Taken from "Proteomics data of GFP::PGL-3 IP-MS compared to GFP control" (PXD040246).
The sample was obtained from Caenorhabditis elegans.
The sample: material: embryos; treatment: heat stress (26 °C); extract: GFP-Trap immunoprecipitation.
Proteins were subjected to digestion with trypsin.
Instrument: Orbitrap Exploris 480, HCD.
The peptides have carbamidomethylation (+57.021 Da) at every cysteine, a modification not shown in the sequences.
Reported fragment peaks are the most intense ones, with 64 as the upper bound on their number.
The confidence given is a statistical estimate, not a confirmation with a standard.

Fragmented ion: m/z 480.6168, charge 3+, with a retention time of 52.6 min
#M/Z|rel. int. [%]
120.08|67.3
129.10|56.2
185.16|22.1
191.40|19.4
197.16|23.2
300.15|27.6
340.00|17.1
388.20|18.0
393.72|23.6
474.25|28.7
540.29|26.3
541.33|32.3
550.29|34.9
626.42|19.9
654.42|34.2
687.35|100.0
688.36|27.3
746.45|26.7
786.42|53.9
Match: KIDALLVFLRDH
P(correct): 0.90
PTMs: none
Elemental formula: C67H110N18O17
Calculated mass: 1438.8296 Da
Matched intensity: 35%
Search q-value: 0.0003
Neutral mass: 1438.829 Da
Residues the ladder does not order: K1-L6, V7-F8, L9-H12
Peak identities: 120.08 is imm. F | 300.15 is IDA internal | 393.72 is y6 2+ | 540.29 is y4 | 654.42 is b6 | 786.42 is y6